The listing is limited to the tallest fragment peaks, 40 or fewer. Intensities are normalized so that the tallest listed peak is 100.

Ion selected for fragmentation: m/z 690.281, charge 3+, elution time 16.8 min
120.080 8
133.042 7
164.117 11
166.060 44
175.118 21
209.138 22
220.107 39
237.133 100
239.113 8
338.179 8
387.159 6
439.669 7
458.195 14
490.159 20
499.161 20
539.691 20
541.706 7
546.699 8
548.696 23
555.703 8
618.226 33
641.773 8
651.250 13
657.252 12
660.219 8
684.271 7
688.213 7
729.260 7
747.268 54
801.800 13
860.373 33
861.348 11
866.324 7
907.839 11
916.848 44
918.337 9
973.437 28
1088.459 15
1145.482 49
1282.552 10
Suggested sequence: VHTEC[Carbamidomethyl]C[Carbamidomethyl]HGDLLEC[Carbamidomethyl]AD[Dehydrated]DR (low); or VHTEC[Carbamidomethyl]C[Carbamidomethyl]HGDLLEC[Carbamidomethyl]ADD[Dehydrated]R (low)
From protein: Albumin (ALB, P02768)
Taxon: Homo sapiens
Precursor neutral mass: 2067.821 Da
Peak labels (best match): 175.118 is y1, 387.159 is y3, 458.195 is y4, 618.226 is y5, 747.268 is y6, 973.437 is y8, 1088.459 is y9, 1145.482 is y10, 641.773 is y11 2+, 801.800 is y13 2+, 866.324 is y14 2+, 916.848 is y15 2+, 657.252 is y16 3+, 237.133 is b2, 338.179 is b3, 548.696 is b9 2+, 729.260 is y6-H2O, 907.839 is y15-H2O 2+, 539.691 is b9-H2O 2+, 209.138 is a2, 684.271 is prec-H2O 3+, 239.113 is int(HT), 133.042 is imm(C(cam))

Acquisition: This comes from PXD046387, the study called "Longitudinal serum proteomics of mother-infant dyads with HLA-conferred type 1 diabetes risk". The material is from Homo sapiens. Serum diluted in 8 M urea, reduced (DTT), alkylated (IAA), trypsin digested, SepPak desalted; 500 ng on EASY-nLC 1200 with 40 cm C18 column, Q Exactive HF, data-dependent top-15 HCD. Proteins were cut into peptides with trypsin. Instrument: Q Exactive HF (fragmentation by HCD).